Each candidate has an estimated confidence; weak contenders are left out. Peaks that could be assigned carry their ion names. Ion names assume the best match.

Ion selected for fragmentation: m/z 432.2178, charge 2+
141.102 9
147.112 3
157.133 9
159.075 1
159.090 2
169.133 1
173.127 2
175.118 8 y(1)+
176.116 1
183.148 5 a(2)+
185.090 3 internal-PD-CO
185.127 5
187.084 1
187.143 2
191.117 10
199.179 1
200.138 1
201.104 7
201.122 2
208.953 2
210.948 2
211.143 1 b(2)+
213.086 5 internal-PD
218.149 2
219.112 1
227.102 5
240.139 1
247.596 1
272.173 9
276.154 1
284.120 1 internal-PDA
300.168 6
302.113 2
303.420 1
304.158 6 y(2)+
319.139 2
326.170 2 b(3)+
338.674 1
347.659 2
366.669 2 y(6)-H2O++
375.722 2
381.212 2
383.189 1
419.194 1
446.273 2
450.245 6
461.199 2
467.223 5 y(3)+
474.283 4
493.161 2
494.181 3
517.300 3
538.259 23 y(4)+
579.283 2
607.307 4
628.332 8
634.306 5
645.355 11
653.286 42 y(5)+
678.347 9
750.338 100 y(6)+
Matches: {"LPDAYER": "99%"}
Monoisotopic mass: 862.4185 Da; Precursor mass error: +3.0 ppm; Intensity explained: 56%; Bonds covered: 6 of 6; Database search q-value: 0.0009; Protein: Glucose-6-phosphate 1-dehydrogenase (G6PD, P11413); Residues: 433-439; Species: Homo sapiens; Precursor neutral mass: 862.421 Da

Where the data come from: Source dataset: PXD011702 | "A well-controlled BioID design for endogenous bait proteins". Sampled organism(s): Homo sapiens. Sample details: strain: HCT116; material: cells; treatment: doxorubicin and biotin; dose: doxorubicin 1 µM; biotin 50 µM; time: 24 h; medium: McCoy's 5A with dialyzed FBS; extract: streptavidin enrichment of biotinylated proteins. The enzyme used for digestion was trypsin. Acquisition instrument: Q Exactive. Processing: isotope clusters collapsed and converted to charge 1; other peaks left as measured.